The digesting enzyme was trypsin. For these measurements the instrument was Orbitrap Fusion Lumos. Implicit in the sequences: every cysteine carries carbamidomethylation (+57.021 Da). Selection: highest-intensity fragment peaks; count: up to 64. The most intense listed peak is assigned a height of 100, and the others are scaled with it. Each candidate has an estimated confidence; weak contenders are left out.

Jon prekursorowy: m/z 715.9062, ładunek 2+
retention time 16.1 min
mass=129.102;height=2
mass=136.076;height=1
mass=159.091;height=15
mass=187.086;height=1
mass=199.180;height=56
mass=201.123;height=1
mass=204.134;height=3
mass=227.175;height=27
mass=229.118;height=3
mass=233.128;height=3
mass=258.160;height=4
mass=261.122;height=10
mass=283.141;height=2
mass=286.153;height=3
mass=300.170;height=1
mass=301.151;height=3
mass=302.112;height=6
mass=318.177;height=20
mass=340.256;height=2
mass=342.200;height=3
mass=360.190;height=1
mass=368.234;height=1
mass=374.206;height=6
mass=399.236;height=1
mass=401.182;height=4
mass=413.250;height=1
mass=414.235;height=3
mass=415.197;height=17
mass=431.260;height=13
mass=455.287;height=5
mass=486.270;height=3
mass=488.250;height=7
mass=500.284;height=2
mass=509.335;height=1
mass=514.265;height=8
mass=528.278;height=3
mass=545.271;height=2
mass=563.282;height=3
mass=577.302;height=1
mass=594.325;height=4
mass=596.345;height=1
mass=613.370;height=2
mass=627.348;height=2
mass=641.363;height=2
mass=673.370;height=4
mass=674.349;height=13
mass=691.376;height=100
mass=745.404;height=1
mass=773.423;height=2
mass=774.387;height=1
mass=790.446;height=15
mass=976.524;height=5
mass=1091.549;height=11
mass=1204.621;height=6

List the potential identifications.
LILDWVPYINGK (prob. 0.99)

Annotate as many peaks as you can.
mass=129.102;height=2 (y1-H2O)
mass=136.076;height=1 (immonium Y)
mass=159.091;height=15 (immonium W)
mass=187.086;height=1 (unknown)
mass=199.180;height=56 (a2)
mass=201.123;height=1 (internal LD-CO)
mass=204.134;height=3 (y2)
mass=227.175;height=27 (b2)
mass=229.118;height=3 (internal LD)
mass=233.128;height=3 (internal PY-CO)
mass=258.160;height=4 (internal WV-CO)
mass=261.122;height=10 (internal PY)
mass=283.141;height=2 (unknown)
mass=286.153;height=3 (internal WV)
mass=300.170;height=1 (unknown)
mass=301.151;height=3 (y3-NH3)
mass=302.112;height=6 (internal DW)
mass=318.177;height=20 (y3)
mass=340.256;height=2 (b3)
mass=342.200;height=3 (internal ILD)
mass=360.190;height=1 (internal VPY)
mass=368.234;height=1 (unknown)
mass=374.206;height=6 (internal PYI)
mass=399.236;height=1 (unknown)
mass=401.182;height=4 (internal DWV)
mass=413.250;height=1 (y4-H2O)
mass=414.235;height=3 (y4-NH3)
mass=415.197;height=17 (internal LDW)
mass=431.260;height=13 (y4)
mass=455.287;height=5 (b4)
mass=486.270;height=3 (unknown)
mass=488.250;height=7 (internal PYIN)
mass=500.284;height=2 (unknown)
mass=509.335;height=1 (unknown)
mass=514.265;height=8 (internal LDWV)
mass=528.278;height=3 (internal ILDW)
mass=545.271;height=2 (internal PYING)
mass=563.282;height=3 (unknown)
mass=577.302;height=1 (y5-NH3)
mass=594.325;height=4 (y5)
mass=596.345;height=1 (unknown)
mass=613.370;height=2 (a5)
mass=627.348;height=2 (unknown)
mass=641.363;height=2 (b5)
mass=673.370;height=4 (unknown)
mass=674.349;height=13 (y6-NH3)
mass=691.376;height=100 (y6)
mass=745.404;height=1 (unknown)
mass=773.423;height=2 (y7-NH3)
mass=774.387;height=1 (unknown)
mass=790.446;height=15 (y7)
mass=976.524;height=5 (y8)
mass=1091.549;height=11 (y9)
mass=1204.621;height=6 (unknown)

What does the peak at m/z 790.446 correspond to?
m/z 790.446 is labelled y7, which refers to the last 7 residues (VPYINGK), charge 1+.

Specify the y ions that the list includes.
y2, y3, y4, y5, y6, y7, y8 and y9.

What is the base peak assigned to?
At m/z 691.376 the ion is y6, which denotes the last 6 residues (PYINGK), charge 1+.

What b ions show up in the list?
b2, b3, b4 and b5.